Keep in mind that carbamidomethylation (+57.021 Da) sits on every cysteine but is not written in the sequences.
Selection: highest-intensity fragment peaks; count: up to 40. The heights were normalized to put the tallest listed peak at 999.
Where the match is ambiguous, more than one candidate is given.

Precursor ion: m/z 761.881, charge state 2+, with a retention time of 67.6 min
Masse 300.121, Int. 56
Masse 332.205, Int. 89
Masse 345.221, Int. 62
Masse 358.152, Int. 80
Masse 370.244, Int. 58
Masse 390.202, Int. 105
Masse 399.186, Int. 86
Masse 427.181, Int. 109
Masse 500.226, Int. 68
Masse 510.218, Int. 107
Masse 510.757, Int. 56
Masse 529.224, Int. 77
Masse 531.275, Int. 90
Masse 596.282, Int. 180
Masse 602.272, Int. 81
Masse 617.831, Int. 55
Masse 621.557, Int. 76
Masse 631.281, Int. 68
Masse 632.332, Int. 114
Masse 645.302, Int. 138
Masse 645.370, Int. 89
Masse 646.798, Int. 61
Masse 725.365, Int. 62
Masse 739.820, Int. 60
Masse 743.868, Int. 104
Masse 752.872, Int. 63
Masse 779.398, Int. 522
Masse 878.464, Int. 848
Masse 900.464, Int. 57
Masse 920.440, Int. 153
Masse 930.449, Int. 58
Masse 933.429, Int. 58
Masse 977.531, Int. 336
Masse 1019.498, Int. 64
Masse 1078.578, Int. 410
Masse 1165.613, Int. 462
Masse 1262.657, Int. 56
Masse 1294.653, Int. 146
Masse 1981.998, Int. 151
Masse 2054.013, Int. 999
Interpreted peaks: 632.332 (y5), 779.398 (y6 +F), 390.202 (y6^2), 878.464 (y7 +V), 977.531 (y8 +V), 1078.578 (y9 +T), 1165.613 (y10 +S), 1294.653 (y11 +E), 645.302 (b6), 531.275 (y9-NH3^2), 427.181 (b4-H2O), 752.872 (p-H2O^2)
Sequence: LDESTVVFNTLER (prob. 0.99)
Modifications: none
Elemental formula: C66H107N17O24
Calculated monoisotopic mass: 1521.7675 Da
Intensity explained: 51%
Measured neutral mass: 1521.747 Da
Stretches of unproven order: L1-D2, N9-R13

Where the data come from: The sample was prepared from Bos taurus. The sample: strain: Holstein (donor dams); material: pooled embryos; setting: developed in vivo; time: blastocyst. Peptides were generated by digestion with trypsin. Spectrometer: timsTOF Pro.